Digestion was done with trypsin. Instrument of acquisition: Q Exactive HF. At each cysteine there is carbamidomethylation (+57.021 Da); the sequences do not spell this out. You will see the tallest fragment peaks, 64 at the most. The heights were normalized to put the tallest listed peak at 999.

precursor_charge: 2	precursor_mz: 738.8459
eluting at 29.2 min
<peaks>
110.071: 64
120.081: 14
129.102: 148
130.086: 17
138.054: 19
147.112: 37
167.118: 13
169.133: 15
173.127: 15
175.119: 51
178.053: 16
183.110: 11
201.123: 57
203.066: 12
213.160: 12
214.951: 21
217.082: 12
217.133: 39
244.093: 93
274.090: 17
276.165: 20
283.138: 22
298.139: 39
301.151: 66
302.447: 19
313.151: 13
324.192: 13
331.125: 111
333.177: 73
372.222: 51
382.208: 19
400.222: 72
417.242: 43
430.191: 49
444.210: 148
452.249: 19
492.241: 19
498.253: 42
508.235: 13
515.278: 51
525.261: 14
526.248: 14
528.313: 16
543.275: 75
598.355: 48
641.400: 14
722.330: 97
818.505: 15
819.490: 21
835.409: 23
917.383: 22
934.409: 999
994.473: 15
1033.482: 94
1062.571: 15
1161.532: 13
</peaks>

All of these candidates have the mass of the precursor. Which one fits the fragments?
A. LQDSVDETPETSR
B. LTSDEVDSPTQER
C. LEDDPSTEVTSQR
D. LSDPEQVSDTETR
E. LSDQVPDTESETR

Result: E, LSDQVPDTESETR.

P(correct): 0.99
What each peak is: y1 (175.119); y2 (276.165); y4 (492.241); y6 (722.330); y8 (934.409); y9 (1033.482); y10 (1161.532); b2 (201.123); b4 (444.210); b5 (543.275); y8-17 (917.383); y9-18(2+) (508.235); b2-18 (183.110); b3-18 (298.139); b5-18 (525.261); b5-17 (526.248); a2 (173.127); a5 (515.278); int SD (203.066); int DT (217.082); int DQ (244.093); int SDQ (331.125); int SDQV (430.191)